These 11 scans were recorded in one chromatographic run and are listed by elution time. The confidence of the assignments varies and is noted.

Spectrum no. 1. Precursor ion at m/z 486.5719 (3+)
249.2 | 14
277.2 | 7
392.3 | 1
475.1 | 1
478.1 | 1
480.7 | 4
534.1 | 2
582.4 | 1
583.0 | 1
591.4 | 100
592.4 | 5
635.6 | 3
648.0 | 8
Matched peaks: y11^2+ 591.4, y12^2+ 648.0, b2 277.2, a2 249.2, p-H2O^3+ 480.7
Matches:
1. YLN[Deamidated]GTAADKNYAR | favoured
2. YLNGTAADKN[Deamidated]YAR | outside chance
Positional isomers that this scan does not fully resolve.

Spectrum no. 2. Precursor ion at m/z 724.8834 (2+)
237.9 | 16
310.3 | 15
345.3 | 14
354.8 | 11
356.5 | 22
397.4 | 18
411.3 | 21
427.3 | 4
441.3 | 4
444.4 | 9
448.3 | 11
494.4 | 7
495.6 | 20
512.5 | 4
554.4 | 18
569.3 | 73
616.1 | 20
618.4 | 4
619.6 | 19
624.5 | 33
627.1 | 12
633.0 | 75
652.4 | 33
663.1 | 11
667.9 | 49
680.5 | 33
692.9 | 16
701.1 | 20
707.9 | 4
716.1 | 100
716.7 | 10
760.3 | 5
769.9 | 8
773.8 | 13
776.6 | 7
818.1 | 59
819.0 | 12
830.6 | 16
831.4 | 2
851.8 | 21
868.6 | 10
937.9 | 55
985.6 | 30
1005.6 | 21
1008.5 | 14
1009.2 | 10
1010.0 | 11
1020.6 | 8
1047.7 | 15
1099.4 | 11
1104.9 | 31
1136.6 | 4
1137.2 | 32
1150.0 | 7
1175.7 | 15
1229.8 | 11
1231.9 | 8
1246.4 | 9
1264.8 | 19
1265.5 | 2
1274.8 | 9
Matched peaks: y3 345.3, y4 444.4, y6 680.5, y11 1264.8, y11^2+ 633.0, b4 441.3, b5 512.5, b8 868.6, b9 1005.6, b10 1104.9, b11 1175.7, b12 1274.8, b5-H2O 494.4, p-H2O^2+ 716.1
Matches:
1. SPQQAQEVHVAVR | secure
PTMs: none | Share of listed intensity explained: 30% | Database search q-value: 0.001 | Peptide ends: one end was not made by the enzyme

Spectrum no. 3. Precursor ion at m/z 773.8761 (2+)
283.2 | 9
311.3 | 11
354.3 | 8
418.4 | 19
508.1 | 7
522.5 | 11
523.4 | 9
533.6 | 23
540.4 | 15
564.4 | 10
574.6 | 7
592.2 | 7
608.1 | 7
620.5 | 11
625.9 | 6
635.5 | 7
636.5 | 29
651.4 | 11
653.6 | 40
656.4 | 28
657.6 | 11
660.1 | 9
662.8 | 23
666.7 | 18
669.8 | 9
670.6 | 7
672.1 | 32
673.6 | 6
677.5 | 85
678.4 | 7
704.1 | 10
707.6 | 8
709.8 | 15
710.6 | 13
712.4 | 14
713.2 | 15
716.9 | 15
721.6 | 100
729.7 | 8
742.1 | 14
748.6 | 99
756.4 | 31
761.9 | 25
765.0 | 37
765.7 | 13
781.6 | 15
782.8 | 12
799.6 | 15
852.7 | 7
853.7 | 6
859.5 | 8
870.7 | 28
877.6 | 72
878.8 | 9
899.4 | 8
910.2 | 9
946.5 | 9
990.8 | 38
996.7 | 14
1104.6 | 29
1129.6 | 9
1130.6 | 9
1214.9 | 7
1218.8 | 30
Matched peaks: y4 418.4, y5 533.6, y6 620.5, y7 677.5, y8 748.6, y9 877.6, y10 990.8, y11 1104.6, y12 1218.8, y13^2+ 666.7, b8 799.6, b9 870.7, b12 1129.6, b14^2+ 672.1, b15^2+ 721.6, y9-H2O 859.5, b4-H2O 311.3, b6-NH3 540.4, b7-NH3 653.6, b8-H2O 781.6, b9-H2O 852.7, b11-H2O 996.7, p-H2O^2+ 765.0, y7 iso1 678.4, y9 iso1 878.8
Matches:
1. GASINNLEAGSDGRVS | secure
PTMs: none | Share of listed intensity explained: 63% | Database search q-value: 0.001 | Peptide ends: one end was not made by the enzyme

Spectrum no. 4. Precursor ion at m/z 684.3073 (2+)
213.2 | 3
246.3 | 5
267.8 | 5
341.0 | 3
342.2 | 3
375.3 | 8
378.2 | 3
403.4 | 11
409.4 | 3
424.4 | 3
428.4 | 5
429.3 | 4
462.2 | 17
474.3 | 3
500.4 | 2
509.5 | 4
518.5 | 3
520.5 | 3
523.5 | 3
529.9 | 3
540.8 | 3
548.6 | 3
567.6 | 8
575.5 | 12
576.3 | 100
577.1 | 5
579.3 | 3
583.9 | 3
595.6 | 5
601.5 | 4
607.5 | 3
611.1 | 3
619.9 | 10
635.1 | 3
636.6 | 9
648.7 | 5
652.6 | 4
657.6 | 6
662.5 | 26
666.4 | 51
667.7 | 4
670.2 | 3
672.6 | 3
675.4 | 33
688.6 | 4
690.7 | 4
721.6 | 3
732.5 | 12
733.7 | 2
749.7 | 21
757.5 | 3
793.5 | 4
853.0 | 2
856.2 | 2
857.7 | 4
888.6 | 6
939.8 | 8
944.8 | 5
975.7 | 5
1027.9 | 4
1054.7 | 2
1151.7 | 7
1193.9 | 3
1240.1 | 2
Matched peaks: y2 246.3, y3 375.3, y4 462.2, y5 575.5, y6 662.5, y7 749.7, y8 939.8, y9 1054.7, y10 1151.7, y10^2+ 576.3, y11^2+ 619.9, b7 793.5, y7-NH3 732.5, b5-H2O 601.5, b8-H2O 888.6, b9-H2O 975.7, p-H2O^2+ 675.4, y7-NH3 iso1 733.7
Matches:
1. ESPDW[Trp->Kynurenin]SSLSEAR | probable
PTMs: oxidation to kynurenine on W5 | Share of listed intensity explained: 56% | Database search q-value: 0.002

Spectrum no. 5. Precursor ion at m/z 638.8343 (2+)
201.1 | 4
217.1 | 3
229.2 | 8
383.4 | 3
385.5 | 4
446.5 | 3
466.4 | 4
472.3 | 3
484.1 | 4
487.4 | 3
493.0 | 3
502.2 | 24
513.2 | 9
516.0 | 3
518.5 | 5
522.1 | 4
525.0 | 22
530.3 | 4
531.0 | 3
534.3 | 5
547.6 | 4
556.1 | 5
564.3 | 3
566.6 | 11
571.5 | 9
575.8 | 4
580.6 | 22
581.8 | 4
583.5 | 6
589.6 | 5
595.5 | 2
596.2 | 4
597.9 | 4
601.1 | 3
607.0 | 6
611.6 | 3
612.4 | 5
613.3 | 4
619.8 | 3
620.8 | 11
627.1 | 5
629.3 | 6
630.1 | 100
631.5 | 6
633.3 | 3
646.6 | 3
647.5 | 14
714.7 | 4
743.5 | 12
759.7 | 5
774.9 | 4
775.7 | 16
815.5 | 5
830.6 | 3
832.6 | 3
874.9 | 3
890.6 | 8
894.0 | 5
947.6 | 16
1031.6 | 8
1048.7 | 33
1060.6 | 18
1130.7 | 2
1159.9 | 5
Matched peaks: y2 217.1, y5 502.2, y7 743.5, y8 890.6, y9 947.6, y10 1048.7, y10^2+ 525.0, b2 229.2, b5 534.3, b6 647.5, b7 775.7, b10 1060.6, y10-NH3 1031.6, b11-H2O^2+ 571.5, b11^2+ or y11-H2O^2+ 580.6, p-H2O^2+ 630.1
Matches:
1. VETGM[Oxidation]IKPGMVV | secure
PTMs: oxidation on M5 | Share of listed intensity explained: 60% | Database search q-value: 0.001 | Peptide ends: one end was not made by the enzyme

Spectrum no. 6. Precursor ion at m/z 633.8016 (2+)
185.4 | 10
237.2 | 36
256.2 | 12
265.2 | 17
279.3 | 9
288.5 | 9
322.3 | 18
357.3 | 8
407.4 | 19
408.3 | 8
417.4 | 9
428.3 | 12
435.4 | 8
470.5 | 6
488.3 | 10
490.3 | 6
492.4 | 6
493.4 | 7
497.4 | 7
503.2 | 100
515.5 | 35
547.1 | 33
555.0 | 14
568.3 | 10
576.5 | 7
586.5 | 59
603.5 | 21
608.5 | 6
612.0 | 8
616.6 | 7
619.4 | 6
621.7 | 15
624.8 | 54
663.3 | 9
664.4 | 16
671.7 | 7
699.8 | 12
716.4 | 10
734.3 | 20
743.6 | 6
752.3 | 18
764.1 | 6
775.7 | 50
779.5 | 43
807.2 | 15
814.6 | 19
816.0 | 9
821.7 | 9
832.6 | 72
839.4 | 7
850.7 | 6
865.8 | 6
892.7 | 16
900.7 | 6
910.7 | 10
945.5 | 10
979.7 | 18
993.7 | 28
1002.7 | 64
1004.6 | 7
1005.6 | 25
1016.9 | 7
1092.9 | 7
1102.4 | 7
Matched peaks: y2 288.5, y3 417.4, y5 664.4, y6 779.5, y7 892.7, y8 979.7, y9^2+ 555.0, b5 488.3, b6 603.5, b4-H2O 357.3, b5-H2O 470.5, b8-H2O 832.6, p-H2O^2+ 624.8
Matches:
1. SAESLDGW[Trp->Kynurenin]EIR | probable
PTMs: oxidation to kynurenine on W8 | Share of listed intensity explained: 26% | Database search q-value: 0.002

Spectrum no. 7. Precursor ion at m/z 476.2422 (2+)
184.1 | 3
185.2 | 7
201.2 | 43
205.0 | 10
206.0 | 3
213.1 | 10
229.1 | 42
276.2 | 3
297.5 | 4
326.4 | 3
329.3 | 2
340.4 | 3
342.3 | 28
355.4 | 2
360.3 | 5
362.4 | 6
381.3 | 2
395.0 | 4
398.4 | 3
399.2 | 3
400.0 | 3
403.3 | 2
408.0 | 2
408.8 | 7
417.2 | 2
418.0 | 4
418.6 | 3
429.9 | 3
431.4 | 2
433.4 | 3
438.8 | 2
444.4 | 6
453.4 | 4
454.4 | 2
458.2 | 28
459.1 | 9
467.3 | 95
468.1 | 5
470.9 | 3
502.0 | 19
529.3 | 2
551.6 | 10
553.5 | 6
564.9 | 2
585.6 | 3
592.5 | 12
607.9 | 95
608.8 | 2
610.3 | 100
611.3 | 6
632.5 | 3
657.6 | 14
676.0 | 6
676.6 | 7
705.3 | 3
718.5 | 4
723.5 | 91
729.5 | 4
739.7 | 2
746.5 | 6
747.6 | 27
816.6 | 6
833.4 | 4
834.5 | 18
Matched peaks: y4 553.5, y5 610.3, y6 723.5, b2 229.1, b3 342.3, b4 399.2, b6 718.5, y5-H2O 592.5, b4-H2O 381.3, a2 201.2, p-H2O^2+ 467.3, y5 iso1 611.3
Matches:
1. DLLGW[Trp->Kynurenin]ESK | favoured

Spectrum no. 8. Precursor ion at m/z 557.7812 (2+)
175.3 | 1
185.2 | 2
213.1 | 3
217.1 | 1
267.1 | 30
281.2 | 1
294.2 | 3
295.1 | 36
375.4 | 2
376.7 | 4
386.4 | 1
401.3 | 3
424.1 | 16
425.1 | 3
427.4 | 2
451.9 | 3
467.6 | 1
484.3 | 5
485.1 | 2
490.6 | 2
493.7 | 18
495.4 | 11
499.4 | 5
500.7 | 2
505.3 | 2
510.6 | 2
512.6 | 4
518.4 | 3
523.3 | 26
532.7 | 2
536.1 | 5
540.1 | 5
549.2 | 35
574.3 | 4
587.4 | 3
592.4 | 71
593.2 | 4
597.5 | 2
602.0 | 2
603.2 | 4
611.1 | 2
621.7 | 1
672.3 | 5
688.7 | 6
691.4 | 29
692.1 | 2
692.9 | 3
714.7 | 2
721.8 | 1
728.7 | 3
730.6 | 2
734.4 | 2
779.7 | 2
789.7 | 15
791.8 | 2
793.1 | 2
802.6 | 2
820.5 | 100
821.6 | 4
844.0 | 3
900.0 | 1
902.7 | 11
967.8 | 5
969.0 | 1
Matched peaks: y4 495.4, y5 592.4, y6 691.4, y7 820.5, y8^2+ 484.3, b2 295.1, b3 424.1, b4 523.3, y5-H2O 574.3, a2 267.1, p-H2O^2+ 549.2, b3 iso1 425.1, y5 iso1 593.2, y7 iso1 821.6
Matches:
1. FFEVPTGW[Trp->Kynurenin]K | probable
PTMs: oxidation to kynurenine on W8 | Share of listed intensity explained: 70% | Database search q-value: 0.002

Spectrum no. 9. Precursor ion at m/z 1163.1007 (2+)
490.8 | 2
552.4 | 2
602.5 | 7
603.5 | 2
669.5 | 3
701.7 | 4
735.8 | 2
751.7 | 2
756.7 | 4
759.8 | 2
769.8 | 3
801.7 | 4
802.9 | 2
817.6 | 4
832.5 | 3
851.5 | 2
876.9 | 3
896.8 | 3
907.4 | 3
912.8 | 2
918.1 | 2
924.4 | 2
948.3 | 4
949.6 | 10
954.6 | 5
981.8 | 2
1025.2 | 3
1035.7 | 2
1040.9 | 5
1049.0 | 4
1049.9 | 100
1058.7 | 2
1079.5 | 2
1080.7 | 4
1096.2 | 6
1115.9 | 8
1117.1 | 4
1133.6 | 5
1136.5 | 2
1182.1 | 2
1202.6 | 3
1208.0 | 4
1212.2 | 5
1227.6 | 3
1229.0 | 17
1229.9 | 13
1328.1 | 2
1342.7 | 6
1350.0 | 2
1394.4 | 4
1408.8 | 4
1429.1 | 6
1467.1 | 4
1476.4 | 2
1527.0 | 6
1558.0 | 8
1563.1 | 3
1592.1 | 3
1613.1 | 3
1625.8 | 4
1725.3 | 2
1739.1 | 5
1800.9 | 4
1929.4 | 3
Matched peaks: y6 602.5, y7 701.7, y11 1115.9, y12 1229.0, y14 1429.1, y19 1929.4, y17-H2O 1725.3, b8-H2O 751.7, b11-NH3 1080.7, y6 iso1 603.5, y11 iso1 1117.1, y12 iso1 1229.9
Matches:
1. VEPAEGGEQSILEADVVLVSAGR | favoured

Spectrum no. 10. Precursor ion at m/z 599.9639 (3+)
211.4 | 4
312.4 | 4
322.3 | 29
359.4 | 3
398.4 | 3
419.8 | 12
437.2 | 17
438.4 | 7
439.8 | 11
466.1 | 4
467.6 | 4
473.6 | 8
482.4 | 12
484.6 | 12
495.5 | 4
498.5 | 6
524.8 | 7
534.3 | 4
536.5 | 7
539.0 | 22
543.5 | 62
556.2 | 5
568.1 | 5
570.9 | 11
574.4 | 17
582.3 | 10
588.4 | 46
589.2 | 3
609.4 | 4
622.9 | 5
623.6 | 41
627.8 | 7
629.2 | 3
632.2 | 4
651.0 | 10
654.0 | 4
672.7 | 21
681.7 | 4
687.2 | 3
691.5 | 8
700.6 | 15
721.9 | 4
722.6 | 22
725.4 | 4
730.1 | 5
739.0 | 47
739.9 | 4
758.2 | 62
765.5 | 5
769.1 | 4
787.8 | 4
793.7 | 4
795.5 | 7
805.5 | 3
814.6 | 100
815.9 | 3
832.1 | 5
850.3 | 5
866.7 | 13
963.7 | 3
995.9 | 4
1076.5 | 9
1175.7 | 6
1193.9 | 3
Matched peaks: y2 322.3, y3 437.2, y4 536.5, y5 623.6, y5^2+ 312.4, y6 722.6, y10^2+ 570.9, y11^2+ 651.0, y12^2+ 700.6, y13^2+ 758.2, y14^2+ 814.6, b5 498.5, b7 795.5, b8 866.7, b9 963.7, b9^2+ 482.4, b10 1076.5, b10^2+ 539.0, b11 1175.7, b11^2+ 588.4, b14^2+ 739.0, b13-H2O^2+ 672.7, y3 iso1 438.4
Matches:
1. GILDVC[Carbamidomethyl]DAPLVSVDFR plus a sodium ion in place of a proton (+21.982 Da), site not determined | probable

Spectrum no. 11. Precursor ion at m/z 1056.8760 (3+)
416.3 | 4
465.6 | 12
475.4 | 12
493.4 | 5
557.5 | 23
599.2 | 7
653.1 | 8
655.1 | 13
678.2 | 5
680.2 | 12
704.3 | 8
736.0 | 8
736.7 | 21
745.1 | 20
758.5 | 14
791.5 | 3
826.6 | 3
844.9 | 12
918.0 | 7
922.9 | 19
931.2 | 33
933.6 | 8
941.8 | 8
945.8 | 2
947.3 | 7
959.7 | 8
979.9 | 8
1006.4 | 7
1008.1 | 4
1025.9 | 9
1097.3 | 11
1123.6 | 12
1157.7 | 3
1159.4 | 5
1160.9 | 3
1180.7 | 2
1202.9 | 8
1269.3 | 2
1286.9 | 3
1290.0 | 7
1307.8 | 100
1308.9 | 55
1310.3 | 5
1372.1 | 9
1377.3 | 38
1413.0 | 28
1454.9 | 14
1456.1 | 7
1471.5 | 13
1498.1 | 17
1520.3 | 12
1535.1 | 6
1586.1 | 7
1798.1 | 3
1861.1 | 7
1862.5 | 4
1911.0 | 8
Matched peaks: y9 1025.9, y12^2+ 655.1, y16 1798.1, y17 1911.0, y25^2+ 1413.0, b8 945.8, b10 1157.7, b12 1372.1, b13^2+ 736.0, b14 1586.1, b16 1861.1, b16^2+ 931.2, b17^2+ 979.9, b24^2+ 1377.3, b27^2+ 1498.1, y17-H2O^2+ 947.3
Matches:
1. TDKIKDEDIVTLVDQFPGQ[Deamidated]SIDFFGALR | favoured
2. TDKIKDEDIVTLVDQ[Deamidated]FPGQSIDFFGALR | outside chance
Positional isomers that this scan does not fully resolve.

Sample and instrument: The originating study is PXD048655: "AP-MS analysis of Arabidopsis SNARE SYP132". The sample under study is from Arabidopsis thaliana. Sample details: material: plasma membrane fraction, GFP-trap co-immunoprecipitate. Proteolysis was carried out with trypsin. MS2 spectra: CID, acquired on LTQ Orbitrap Elite. Fragments were measured at unit resolution, so match them within 0.5 m/z.